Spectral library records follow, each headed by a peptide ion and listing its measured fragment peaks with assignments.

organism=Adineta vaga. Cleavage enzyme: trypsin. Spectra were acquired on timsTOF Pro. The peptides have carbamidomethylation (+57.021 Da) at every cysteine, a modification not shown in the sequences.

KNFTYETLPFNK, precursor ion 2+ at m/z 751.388
243.145 8 b2
249.132 12
261.156 13 y2
356.164 8
360.154 7
373.187 8 b3-NH3
374.178 8
390.216 14 b3
392.172 18
427.166 7
470.240 7
473.256 14 b4-H2O
488.249 19 y4-NH3
491.269 9 b4
495.218 11
505.278 100 y4
524.217 30
547.776 8 b9^2+
555.235 29
565.250 14
591.282 15
596.257 12
612.251 13
614.255 15
618.360 17 y5
626.309 7
627.278 14
640.302 9
649.763 7
654.318 26 b5
670.837 8
706.306 14
711.342 11
719.412 19 y6
733.386 10
742.312 10
742.389 25 parent-H2O^2+
742.878 46 parent-NH3^2+
743.868 8
749.370 9
783.371 13 b6
801.370 8
846.464 8
848.430 8
848.453 10 y7
849.370 8
849.459 13
866.407 17 b7-H2O
867.393 15 b7-NH3
902.422 13
925.421 9
926.442 8
945.370 10
979.486 13 b8-H2O
980.457 13 b8-NH3
997.505 45 b8
1011.511 43 y8
1055.495 9
1074.500 13
1074.608 9
1112.562 18 y9
1129.477 9
1254.613 9
1259.627 17 y10
Confidence: confident

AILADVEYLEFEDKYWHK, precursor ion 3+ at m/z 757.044
284.172 7 y2
286.140 5 ADV internal
298.213 14 b3
300.155 16 LAD internal
369.250 6 b4
371.231 6
399.226 8 LADV internal
415.183 13 ADVE internal
470.253 13 y3
484.279 3 b5
505.267 4 VEYL internal
507.211 7 DVEY internal
528.267 9
533.224 4
548.214 4
549.218 4
550.248 3
578.249 11
620.292 5
624.790 4
633.314 7 y4
641.801 5
660.306 8
663.335 6
673.325 4
691.332 14
695.671 5 y16^3+
696.002 7 y16^3+ 13C
697.840 6 y10^2+
749.335 4
753.345 3
753.847 6
761.408 15 y5
779.372 26 y11^2+
796.864 16
805.424 4
820.371 7
834.893 7 y12-H2O^2+
843.893 23 y12^2+
853.406 10
876.440 10 y6
878.389 4
886.888 3
893.427 26 y13^2+
922.418 4
934.940 12
941.940 5 y14-H2O^2+
950.941 47 y14^2+
951.444 67 y14^2+ 13C
969.952 5
977.450 4 y15-H2O^2+
978.454 8
986.460 93 y15^2+
1005.478 10 y7
1007.457 3
1027.982 4
1034.496 9 y16-NH3^2+
1043.001 100 y16^2+
1043.469 3
1135.480 5
1152.549 12 y8
1281.588 11 y9
1394.677 4 y10
1395.678 6 y10 13C
Confidence: confident

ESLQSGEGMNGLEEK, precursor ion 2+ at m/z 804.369
258.161 10
276.154 7 y2
298.141 36
316.151 17
333.178 23
345.141 8
387.191 12 y3-H2O
405.199 19 y3
407.202 6
426.199 8
438.164 6
444.212 28
456.212 6
499.248 12
500.237 5
510.219 6
520.285 7
527.249 16 b5-H2O
545.260 44 b5
575.306 34 y5
584.271 14 b6-H2O
585.257 8 b6-NH3
603.286 7
629.281 9
632.305 5
637.790 43
646.795 28
659.298 5
672.275 6
686.311 6
689.346 42 y6
694.337 14
695.327 13
696.287 7
703.338 20
713.316 16 b7-H2O
714.301 13 b7-NH3
731.320 14 b7
743.327 6
773.360 6
786.357 10
786.849 21
788.351 8 b8
789.339 10
794.871 5
795.363 45 parent-H2O^2+
796.840 5
806.419 18
820.388 15 y7
877.409 79 y8
919.383 6 b9
961.478 10
962.477 11
963.478 13
1006.454 31 y9
1063.472 100 y10
1146.510 8
1164.476 12
1164.521 71
1205.562 6
1275.555 11
1292.582 15
1320.594 12
1321.590 14
Confidence: confident

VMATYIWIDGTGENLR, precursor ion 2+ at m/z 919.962
231.115 7 b2
265.121 4
302.155 9 b3
318.145 10 ATY-H2O internal
336.158 5 ATY internal
378.204 4 TYI internal
385.192 16 b4-H2O
402.247 5 y3
403.202 20 b4
417.215 4
421.194 4
435.223 6
449.186 10
449.240 9 ATYI internal
467.196 8 MATY internal
498.277 6
520.257 6
522.242 6
530.299 5
531.290 6 y4
538.272 26 a5
548.255 44 b5-H2O
548.309 8
566.265 53 b5
568.262 5
578.303 4
580.285 25
585.341 4
588.311 25 y5
590.308 5
608.307 5
633.349 4
634.330 10
635.326 10
651.354 19 a6
661.340 22 b6-H2O
679.348 59 b6
681.346 5
689.360 11 y6
691.356 4
734.394 10
735.387 5
746.381 61 y7
748.395 9
766.357 8
769.389 5 y13^2+
769.890 5 y13^2+ 13C
805.910 6
837.435 5 a7
843.401 4 y8-H2O
844.380 4 y8-NH3
847.419 13 b7-H2O
848.404 7
861.405 94 y8
865.427 25 b7
879.435 5
910.952 14 parent-H2O^2+
974.489 85 y9
978.510 9 b8
1093.540 4 b9
1143.545 5 y10-NH3
1160.570 100 y10
1273.655 34 y11
1436.719 11 y12
Confidence: confident

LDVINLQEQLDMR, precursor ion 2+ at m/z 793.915
229.120 7 b2
300.193 7 a3
306.159 25 y2
328.187 53 b3
369.141 3
395.264 5
396.250 4
413.277 17 a4
421.186 18 y3
423.189 4
439.218 5
441.271 17 b4
442.229 9 DVIN internal
456.248 4
510.294 16
520.278 3
527.321 7 a5
534.270 20 y4
538.287 27 b5-NH3
555.314 37 b5
557.310 3
569.329 5
573.781 5 y9^2+
623.375 6
630.324 8 y10^2+
630.828 12 y10^2+ 13C
640.404 10 a6
645.303 4 y5-NH3
650.390 3 b6-H2O
651.371 15 b6-NH3
662.328 35 y5
668.399 26 b6
671.351 5 y11-NH3^2+
679.860 7 y11^2+
683.372 4
773.359 5 y6-H2O
779.434 4 b7-NH3
785.402 8 parent-NH3^2+
785.906 10 parent-NH3^2+ 13C
791.369 62 y6
795.885 14
796.464 4 b7
797.456 3
817.446 15
901.417 9 y7-H2O
902.406 16 y7-NH3
908.482 4
919.431 100 y7
925.501 6 b8
929.410 4
930.420 5
930.535 4
1017.562 18
1032.513 45 y8
1033.451 3
1053.558 5 b9
1116.630 4
1128.538 3 y9-H2O
1129.534 10 y9-NH3
1146.517 3
1146.559 69 y9
1157.521 5
1259.640 16 y10
1270.614 4
Confidence: confident

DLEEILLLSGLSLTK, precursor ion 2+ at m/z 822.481
229.119 11 b2
248.161 5 y2
259.092 13 EE internal
302.117 8
354.167 6 LEE-H2O internal
358.163 29 b3
361.245 7 y3
371.140 34
372.179 16 LEE internal
389.151 19
400.172 5
403.227 7
426.226 5
440.249 7
448.278 30 y4
458.265 5
459.211 12 a4
469.195 13 b4-H2O
471.245 5
472.248 5
484.224 27
485.263 11 LEEI internal
487.205 98 b4
489.207 7
502.235 14
553.333 6
554.282 6
555.264 5
561.360 9 y5
572.294 21 a5
582.277 10 b5-H2O
584.329 5
598.347 10
600.288 76 b5
618.385 49 y6
630.355 6
666.418 6
668.354 13
684.430 6
685.377 12 a6
695.360 6 b6-H2O
697.417 6
705.415 100 y7
711.428 8
713.372 58 b6
717.387 17
728.398 6
798.470 6
800.406 5
800.485 5 y8-H2O
808.447 5 b7-H2O
818.438 31
818.499 97 y8
826.456 34 b7
913.492 5
913.568 6 y9-H2O
931.521 16
931.581 65 y9
939.539 11 b8
1044.667 73 y10
1046.548 34
1145.618 27
1157.752 24 y11
1286.798 10 y12
Confidence: confident